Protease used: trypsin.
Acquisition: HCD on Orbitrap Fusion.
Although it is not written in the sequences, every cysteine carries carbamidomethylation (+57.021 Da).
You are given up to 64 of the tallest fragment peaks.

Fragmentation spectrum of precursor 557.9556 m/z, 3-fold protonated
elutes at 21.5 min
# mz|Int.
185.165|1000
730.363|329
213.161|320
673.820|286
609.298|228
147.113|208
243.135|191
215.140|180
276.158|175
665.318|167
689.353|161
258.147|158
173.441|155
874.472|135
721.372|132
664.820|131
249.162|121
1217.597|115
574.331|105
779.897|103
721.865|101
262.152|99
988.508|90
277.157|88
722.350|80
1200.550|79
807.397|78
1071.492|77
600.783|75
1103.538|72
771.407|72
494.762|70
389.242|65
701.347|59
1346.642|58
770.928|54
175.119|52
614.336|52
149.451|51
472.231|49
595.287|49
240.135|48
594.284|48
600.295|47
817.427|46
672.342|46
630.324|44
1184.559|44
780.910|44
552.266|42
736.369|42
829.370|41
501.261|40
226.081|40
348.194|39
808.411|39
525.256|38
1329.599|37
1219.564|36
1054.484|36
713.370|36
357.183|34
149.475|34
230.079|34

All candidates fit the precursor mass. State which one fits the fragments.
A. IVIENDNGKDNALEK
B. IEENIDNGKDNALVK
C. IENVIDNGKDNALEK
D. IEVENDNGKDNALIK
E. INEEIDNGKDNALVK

A; IVIENDNGKDNALEK.

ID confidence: secure, 99%
Assigned peaks:
m/z 147.113: y1
m/z 185.165: a2
m/z 213.161: b2
m/z 215.140: int IE-CO
m/z 230.079: int ND
m/z 243.135: int IE
m/z 258.147: y2-H2O
m/z 276.158: y2
m/z 357.183: int IEN
m/z 389.242: y3
m/z 494.762: y9^2+
m/z 552.266: y10^2+
m/z 574.331: y5
m/z 600.295: y11-H2O^2+
m/z 600.783: y11-NH3^2+
m/z 609.298: y11^2+
m/z 664.820: y12-H2O^2+
m/z 665.318: y12-NH3^2+
m/z 673.820: y12^2+
m/z 689.353: y6
m/z 730.363: y13^2+
m/z 779.897: y14^2+
m/z 817.427: y7
m/z 874.472: y8
m/z 988.508: y9
m/z 1103.538: y10
m/z 1200.550: y11-NH3
m/z 1217.597: y11
m/z 1329.599: y12-NH3
m/z 1346.642: y12